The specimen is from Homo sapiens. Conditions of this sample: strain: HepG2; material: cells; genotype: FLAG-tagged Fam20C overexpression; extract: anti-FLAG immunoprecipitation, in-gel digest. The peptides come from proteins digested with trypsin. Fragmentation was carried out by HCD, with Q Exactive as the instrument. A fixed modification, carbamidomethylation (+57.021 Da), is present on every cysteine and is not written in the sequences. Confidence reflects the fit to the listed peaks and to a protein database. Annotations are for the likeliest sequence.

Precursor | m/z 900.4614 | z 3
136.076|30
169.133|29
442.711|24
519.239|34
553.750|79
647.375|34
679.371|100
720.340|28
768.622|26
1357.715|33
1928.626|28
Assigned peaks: y12 = 1357.715, y12^2 = 679.371, b7 = 720.340, y12-CH4SO^2 = 647.375, b10-H2O^2 = 519.239, imm Y = 136.076
Putative peptide: THSHSAVYATSLSPPVVEQIITSM[+15.9949]K (60%)